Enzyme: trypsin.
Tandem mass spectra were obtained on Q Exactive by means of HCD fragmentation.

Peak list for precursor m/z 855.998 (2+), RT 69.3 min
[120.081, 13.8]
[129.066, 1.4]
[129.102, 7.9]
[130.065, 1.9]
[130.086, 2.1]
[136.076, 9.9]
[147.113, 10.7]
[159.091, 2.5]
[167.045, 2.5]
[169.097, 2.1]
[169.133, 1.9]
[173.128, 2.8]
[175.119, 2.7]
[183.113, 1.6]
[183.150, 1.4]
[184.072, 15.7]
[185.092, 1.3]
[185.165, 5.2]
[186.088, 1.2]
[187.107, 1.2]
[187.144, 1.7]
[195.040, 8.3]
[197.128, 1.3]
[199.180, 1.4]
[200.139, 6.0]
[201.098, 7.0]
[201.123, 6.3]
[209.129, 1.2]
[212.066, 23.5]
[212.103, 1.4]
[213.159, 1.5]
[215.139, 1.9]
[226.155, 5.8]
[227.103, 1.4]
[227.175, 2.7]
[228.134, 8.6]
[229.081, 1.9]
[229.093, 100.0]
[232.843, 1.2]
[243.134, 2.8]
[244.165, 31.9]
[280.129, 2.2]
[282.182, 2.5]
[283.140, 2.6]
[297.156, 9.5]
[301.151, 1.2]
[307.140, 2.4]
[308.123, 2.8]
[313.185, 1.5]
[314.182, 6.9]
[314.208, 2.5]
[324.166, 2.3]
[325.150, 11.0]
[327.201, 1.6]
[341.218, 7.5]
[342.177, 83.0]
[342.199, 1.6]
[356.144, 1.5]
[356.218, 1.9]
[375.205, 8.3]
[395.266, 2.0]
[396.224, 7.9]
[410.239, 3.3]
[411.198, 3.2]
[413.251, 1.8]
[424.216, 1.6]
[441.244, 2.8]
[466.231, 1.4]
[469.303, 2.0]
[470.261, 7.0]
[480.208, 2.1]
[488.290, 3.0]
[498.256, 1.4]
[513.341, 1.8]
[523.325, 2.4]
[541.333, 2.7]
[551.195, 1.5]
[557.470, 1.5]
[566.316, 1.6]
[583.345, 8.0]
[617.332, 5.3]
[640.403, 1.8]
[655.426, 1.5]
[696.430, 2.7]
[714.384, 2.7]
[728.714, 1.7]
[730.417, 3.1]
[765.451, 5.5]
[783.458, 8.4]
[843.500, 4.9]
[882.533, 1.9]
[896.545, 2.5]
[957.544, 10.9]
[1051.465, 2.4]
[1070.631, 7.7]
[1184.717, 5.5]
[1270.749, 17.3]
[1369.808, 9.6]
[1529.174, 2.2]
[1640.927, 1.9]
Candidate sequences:
  NNIVSLINLLELMPK (50%)
  NNLVSLINLLELMPK (50%)
Mass alone cannot separate the I and L versions.
Precursor neutral mass: 1709.981 Da
Peak identities, assuming the first:
  129.102 y1-H2O
  130.086 y1-NH3
  147.113 y1
  169.097 internal-VS-H2O
  173.128 internal-SL-CO
  183.113 internal-SL-H2O
  185.165 internal-IV-CO
  187.107 internal-VS
  199.180 internal-LI-CO
  200.139 internal-NI-CO
  201.098 a2
  201.123 internal-SL
  212.066 b2-NH3
  213.159 internal-IV
  215.139 internal-LE-CO
  226.155 y2-H2O
  227.175 internal-LI
  228.134 internal-NI
  229.093 b2
  243.134 internal-LE
  244.165 y2
  314.182 a3
  314.208 internal-SLI
  324.166 b3-H2O
  325.150 b3-NH3
  327.201 internal-NIV
  341.218 internal-LIN
  342.177 b3
  356.218 internal-LLE
  375.205 y3
  413.251 y7-H2O²⁺
  424.216 b4-NH3
  441.244 b4
  469.303 internal-LLEL
  470.261 internal-NLLE
  488.290 y4
  617.332 y5
  730.417 y6
  843.500 y7
  957.544 y8
  1070.631 y9
  1270.749 y11
  1369.808 y12